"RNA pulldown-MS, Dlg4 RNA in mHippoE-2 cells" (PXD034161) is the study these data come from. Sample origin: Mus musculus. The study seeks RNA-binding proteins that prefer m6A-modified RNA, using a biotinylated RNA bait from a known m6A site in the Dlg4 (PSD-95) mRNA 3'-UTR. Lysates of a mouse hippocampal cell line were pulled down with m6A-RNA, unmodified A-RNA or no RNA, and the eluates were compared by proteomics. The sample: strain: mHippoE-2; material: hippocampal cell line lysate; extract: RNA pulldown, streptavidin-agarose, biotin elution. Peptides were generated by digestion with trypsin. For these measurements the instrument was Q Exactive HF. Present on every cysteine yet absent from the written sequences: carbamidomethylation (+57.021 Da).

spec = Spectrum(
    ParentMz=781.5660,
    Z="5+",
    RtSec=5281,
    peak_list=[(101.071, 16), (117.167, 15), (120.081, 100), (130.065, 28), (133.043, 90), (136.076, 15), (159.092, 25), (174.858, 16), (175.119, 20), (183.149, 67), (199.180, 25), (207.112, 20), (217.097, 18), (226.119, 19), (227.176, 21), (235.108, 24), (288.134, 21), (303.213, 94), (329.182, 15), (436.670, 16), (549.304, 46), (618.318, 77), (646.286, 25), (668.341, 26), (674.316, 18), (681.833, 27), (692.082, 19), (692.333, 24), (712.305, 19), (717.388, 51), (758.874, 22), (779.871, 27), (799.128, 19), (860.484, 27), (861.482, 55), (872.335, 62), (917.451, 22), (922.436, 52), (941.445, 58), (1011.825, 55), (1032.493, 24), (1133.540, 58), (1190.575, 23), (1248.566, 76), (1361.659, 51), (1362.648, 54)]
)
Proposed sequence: FSAYGWCPLGPQCPQSHDIDLIIDTDEAVAEDKR, high, 90%
Molecular formula: C170H255N45O57S2
Cleavages seen: 14 of 33
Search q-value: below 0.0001
Protein match: Target of EGR1 protein 1 (Toe1, Q9D2E2)
Taxon: Mus musculus
Measured neutral mass: 3902.794 Da
Residues whose order the peaks leave open: F1-S2, A3-W6, P8-L9, P11-C13, P14-I22, D26-A28, A30-D32
Annotated peaks:
101.071: imm(Q)
120.081: imm(F)
133.043: imm(C(cam))
136.076: imm(Y)
159.092: imm(W)
175.119: y1
199.180: LI-28 internal
207.112: a2
217.097: b2-18
226.119: PQ internal
227.176: LI internal
235.108: b2
288.134: b3-18
303.213: y2
618.318: y5
712.305: b6
717.388: y6
872.335: b7
922.436: y24(3+)
941.445: y25(3+)
1032.493: y9
1133.540: y10
1190.575: y21(2+)
1248.566: y11
1361.659: y12